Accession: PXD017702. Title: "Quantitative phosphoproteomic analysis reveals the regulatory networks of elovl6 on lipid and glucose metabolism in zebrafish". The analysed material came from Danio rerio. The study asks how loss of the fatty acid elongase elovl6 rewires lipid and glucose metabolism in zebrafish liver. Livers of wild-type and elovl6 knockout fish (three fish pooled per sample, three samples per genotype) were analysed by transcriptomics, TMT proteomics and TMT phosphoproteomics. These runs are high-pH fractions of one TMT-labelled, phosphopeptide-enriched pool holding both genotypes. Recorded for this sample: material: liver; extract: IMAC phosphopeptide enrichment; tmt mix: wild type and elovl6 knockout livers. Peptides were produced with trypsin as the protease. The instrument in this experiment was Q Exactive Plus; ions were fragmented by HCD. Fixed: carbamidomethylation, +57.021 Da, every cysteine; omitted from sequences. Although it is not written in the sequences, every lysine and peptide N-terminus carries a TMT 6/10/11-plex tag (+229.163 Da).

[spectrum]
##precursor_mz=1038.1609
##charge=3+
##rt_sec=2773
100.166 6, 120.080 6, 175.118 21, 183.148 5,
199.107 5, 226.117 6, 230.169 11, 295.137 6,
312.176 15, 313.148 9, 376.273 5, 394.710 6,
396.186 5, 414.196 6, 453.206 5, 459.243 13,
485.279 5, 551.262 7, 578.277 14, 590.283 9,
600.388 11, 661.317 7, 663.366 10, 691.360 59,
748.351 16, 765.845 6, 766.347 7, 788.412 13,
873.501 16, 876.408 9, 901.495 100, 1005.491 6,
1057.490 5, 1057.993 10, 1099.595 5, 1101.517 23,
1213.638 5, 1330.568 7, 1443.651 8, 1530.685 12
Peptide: TCSLPIPTNTGLSIS(+79.97)CPQQSAMFHR, 0.95
Error: +2.1 ppm
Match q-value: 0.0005
Source protein: phosphatidate phosphatase (lpin1a, X1WH54)
Location: 259-283
Taxon: Danio rerio
Residues whose order the peaks leave open: T1-S3, P7-T8, T10-C16, P17-Q18
Peak annotations:
120.080	imm. F
175.118	y1
199.107	int(PT)
226.117	int(PQ)
230.169	whole tag
295.137	int(PTN-H2O)
312.176	y2
313.148	int(PTN)
414.196	int(PTNT)
459.243	y3
551.262	y9++
578.277	b3
590.283	y4
661.317	y5
663.366	a4
691.360	b4
748.351	y6
765.845	y13-H3PO4++
766.347	y13-H3PO4++ isotope
788.412	b5
873.501	a6
876.408	y7
901.495	b6
1005.491	p-H3PO4+++
1057.490	y19-H3PO4++
1057.993	y19-H3PO4++ isotope
1099.595	b8
1101.517	y9
1213.638	b9
1330.568	y11-H3PO4
1443.651	y12-H3PO4
1530.685	y13-H3PO4